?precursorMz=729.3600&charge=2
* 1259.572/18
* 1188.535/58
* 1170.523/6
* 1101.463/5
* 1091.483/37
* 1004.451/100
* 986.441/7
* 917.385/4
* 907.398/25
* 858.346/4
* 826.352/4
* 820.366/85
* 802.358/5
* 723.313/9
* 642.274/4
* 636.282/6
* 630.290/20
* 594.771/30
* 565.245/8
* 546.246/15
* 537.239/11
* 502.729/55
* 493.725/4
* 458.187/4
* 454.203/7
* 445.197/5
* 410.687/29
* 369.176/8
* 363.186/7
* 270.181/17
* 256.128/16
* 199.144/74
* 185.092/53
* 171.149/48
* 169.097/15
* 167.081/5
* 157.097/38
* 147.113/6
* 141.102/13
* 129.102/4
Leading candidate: VVAPSPSPSASDSEK
Match confidence: high, 99%
Chemical formula: C61H100N16O25 | Calculated mass: 1456.7046 Da | Share of listed intensity explained: 97% | Taxon: Marchantia polymorpha | Observed mass: 1456.705 Da
Ion assignments:
- y1-H2O, 129.102
- int AP-CO, 141.102
- y1, 147.113
- int PS-CO, 157.097
- int PS-H2O, 167.081
- int AP, 169.097
- a2, 171.149
- int PS, 185.092
- b2, 199.144
- int APS, 256.128
- b3, 270.181
- y3, 363.186
- int PSPS, 369.176
- y8^2, 410.687
- y9-H2O^2, 445.197
- y9^2, 454.203
- int PSASD, 458.187
- y10-H2O^2, 493.725
- y10^2, 502.729
- y11-H2O^2, 537.239
- y11^2, 546.246
- y5, 565.245
- y12^2, 594.771
- y13^2, 630.290
- y6, 636.282
- y7, 723.313
- y8-H2O, 802.358
- y8, 820.366
- y9, 907.398
- y10-H2O, 986.441
- y10, 1004.451
- y11, 1091.483
- y12-H2O, 1170.523
- y12, 1188.535
- y13, 1259.572

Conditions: The origin of the sample is Marchantia polymorpha. Digest: trypsin. Data were collected with HCD fragmentation on Orbitrap Exploris 480.